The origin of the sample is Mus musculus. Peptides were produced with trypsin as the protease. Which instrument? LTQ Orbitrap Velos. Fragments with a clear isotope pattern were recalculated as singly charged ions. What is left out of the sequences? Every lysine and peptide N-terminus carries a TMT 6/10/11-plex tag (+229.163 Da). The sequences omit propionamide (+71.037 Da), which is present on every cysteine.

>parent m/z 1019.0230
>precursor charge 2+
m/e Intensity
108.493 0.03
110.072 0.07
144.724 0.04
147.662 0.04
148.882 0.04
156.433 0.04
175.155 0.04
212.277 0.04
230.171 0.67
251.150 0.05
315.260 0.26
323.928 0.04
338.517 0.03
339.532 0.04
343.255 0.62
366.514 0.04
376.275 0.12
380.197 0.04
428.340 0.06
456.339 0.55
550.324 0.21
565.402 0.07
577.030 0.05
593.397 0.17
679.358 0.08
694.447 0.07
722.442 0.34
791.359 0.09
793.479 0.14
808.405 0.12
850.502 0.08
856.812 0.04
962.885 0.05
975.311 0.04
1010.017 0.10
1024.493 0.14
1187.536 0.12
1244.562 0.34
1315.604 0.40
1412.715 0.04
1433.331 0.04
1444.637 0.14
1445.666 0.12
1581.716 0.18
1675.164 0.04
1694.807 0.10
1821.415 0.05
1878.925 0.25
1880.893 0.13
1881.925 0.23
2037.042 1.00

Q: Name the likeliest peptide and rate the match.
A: IIHEAGYSEEECK (0.99)

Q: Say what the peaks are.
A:
* 2037.042 = p
* 230.171 = intact tag
* 343.255 = b1
* 456.339 = b2
* 1315.604 = y9
* 722.442 = b4
* 1244.562 = y8
* 315.260 = a1
* 550.324 = y2
* 1581.716 = y11
* 593.397 = b3
* 793.479 = b5
* 1024.493 = y6
* 1444.637 = y10
* 1187.536 = y7
* 808.405 = y4
* 376.275 = y1
* 1694.807 = y12
* 1010.017 = p-H2O++
* 791.359 = y11++
* 679.358 = y3
* 850.502 = b6
* 694.447 = a4
* 110.072 = imm. H
* 565.402 = a3
* 428.340 = a2
* 251.150 = int IH
* 380.197 = int IHE